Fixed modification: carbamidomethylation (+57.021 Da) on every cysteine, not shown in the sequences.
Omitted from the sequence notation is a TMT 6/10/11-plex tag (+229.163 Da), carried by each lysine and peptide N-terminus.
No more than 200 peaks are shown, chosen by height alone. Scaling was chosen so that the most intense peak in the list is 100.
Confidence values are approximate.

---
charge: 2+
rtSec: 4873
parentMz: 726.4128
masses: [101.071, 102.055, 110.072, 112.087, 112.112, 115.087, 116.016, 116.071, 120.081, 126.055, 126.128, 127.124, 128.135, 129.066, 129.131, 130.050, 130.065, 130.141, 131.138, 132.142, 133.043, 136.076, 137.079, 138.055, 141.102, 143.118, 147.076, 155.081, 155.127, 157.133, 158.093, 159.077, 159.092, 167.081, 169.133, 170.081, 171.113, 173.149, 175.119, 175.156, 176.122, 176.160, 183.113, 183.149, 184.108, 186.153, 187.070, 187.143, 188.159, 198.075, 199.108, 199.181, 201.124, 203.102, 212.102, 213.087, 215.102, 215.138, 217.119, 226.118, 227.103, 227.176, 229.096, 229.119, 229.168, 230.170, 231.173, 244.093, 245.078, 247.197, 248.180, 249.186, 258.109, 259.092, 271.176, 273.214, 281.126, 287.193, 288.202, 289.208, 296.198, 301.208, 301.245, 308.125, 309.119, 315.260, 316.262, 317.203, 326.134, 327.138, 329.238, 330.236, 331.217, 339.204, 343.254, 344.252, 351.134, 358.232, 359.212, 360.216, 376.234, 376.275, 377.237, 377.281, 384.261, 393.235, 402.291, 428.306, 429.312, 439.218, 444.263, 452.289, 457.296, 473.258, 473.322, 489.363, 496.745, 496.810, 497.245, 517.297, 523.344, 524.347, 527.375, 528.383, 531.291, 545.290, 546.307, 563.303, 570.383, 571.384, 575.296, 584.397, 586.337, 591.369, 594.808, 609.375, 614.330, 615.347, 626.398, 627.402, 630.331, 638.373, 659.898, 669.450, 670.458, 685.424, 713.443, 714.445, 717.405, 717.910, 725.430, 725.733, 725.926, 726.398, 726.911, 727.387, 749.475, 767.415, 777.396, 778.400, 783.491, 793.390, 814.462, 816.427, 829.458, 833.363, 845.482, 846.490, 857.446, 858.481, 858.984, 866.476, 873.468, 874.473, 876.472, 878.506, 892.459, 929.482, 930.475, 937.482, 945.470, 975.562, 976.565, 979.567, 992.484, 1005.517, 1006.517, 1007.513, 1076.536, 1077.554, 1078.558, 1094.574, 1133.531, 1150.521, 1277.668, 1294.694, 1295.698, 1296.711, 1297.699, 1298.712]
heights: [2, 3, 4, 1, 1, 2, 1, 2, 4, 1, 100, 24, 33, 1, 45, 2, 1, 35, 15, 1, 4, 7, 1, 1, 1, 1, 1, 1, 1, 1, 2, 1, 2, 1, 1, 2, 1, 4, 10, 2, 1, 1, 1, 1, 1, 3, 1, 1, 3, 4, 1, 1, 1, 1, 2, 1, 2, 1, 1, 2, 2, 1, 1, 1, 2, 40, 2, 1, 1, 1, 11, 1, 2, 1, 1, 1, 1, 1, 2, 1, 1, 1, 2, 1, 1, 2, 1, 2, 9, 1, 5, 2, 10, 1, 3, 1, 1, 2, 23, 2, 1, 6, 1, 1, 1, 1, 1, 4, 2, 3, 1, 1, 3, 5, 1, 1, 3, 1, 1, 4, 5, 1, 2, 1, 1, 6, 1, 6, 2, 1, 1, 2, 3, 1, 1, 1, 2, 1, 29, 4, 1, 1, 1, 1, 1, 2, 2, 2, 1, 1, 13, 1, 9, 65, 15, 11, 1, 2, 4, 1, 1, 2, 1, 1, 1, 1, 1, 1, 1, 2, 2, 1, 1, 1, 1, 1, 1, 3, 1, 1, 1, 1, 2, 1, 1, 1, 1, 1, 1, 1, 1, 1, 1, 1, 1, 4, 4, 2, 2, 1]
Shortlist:
1. QDLVEDFK (good, 85%)
Modifications: only the fixed ones
Chemical formula: C60[13C]8H108N12[15N]2O20
Monoisotopic mass: 1450.8073 Da
Matched intensity: 44%
Cleavages seen: 7 of 7
Measured neutral mass: 1450.811 Da
Cleavage: one end was not made by the enzyme
Residues whose order the peaks leave open: none
Ion assignments: 376.275 [y1], 523.344 [y2], 638.373 [y3], 767.415 [y4], 866.476 [y5], 979.567 [y6], 1094.574 [y7], 358.232 [b1], 473.258 [b2], 586.337 [b3], 814.462 [b5], 929.482 [b6], 1076.536 [b7], 1077.554 [y7-NH3], 330.236 [a1], 717.405 [parent-H2O^2], 717.910 [parent-NH3^2], 101.071 [immonium Q], 102.055 [immonium E], 120.081 [immonium F], 230.170 [whole tag], 126.128 [reporter ion], 127.124 [reporter ion], 128.135 [reporter ion], 129.131 [reporter ion], 130.141 [reporter ion], 131.138 [reporter ion], 132.142 [reporter ion isotope], 231.173 [whole tag isotope], 377.281 [y1 isotope], 524.347 [y2 isotope], 1078.558 [y7-NH3 isotope]

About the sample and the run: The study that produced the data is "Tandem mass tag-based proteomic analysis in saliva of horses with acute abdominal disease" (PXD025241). Origin (species): Equus caballus. Digestion was done with trypsin. Measurements were performed with Q Exactive Plus as the instrument.